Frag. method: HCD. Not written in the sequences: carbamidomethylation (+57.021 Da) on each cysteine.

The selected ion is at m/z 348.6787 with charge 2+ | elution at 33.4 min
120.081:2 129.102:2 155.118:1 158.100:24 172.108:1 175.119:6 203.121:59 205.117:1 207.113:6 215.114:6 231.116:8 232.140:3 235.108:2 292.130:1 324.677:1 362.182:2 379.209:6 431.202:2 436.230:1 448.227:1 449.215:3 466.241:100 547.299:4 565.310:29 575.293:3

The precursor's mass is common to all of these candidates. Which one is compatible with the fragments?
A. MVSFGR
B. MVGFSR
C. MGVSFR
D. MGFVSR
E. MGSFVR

Selected: A, MVSFGR. Matching the b and y ions to the spectrum gives 6 for A, 4 for B, 2 for C, 2 for D and 2 for E.

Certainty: secure
Peak identities: {"imm. F": 120.081, "y1": 175.119, "a2": 203.121, "internal-SF-CO": 207.113, "y2-NH3": 215.114, "b2": 231.116, "y2": 232.140, "internal-SF": 235.108, "internal-SFG": 292.130, "y3-NH3": 362.182, "y3": 379.209, "y4-H2O": 448.227, "y4-NH3": 449.215, "y4": 466.241, "y5-H2O": 547.299, "y5": 565.310}